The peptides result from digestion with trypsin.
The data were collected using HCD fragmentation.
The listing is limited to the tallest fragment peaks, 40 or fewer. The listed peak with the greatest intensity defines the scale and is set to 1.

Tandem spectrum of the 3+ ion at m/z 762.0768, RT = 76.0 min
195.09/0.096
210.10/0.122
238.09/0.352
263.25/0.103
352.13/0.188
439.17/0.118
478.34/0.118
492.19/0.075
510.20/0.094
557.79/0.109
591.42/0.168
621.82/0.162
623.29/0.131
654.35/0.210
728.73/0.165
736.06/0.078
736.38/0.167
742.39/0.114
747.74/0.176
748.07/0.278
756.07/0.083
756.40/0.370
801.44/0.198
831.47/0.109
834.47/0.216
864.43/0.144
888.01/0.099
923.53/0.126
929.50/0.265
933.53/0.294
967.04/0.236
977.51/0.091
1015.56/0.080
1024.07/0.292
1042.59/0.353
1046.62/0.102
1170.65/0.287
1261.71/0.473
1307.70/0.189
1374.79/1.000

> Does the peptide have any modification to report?
Yes, it is modified: carbamylation on the N-terminus.

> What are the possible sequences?
1) (carb)-GHNSALLQIHQLQAELEALR, 0.99

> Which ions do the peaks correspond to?
| m/z | ion |
|---|---|
| 210.10 | a2 |
| 238.09 | b2 |
| 352.13 | b3 |
| 439.17 | b4 |
| 492.19 | b5-18 |
| 510.20 | b5 |
| 557.79 | b10^2 |
| 621.82 | b11^2 |
| 623.29 | b6 |
| 654.35 | y11^2 |
| 728.73 | y19^3 |
| 742.39 | b13^2 |
| 756.07 | precursor-18^3 |
| 756.40 | precursor-17^3 |
| 801.44 | y7 |
| 831.47 | y14^2 |
| 864.43 | b8 |
| 888.01 | y15^2 |
| 923.53 | y16^2 |
| 929.50 | y8 |
| 967.04 | y17^2 |
| 977.51 | b9 |
| 1015.56 | y18-17^2 |
| 1024.07 | y18^2 |
| 1042.59 | y9 |
| 1170.65 | y10 |
| 1307.70 | y11 |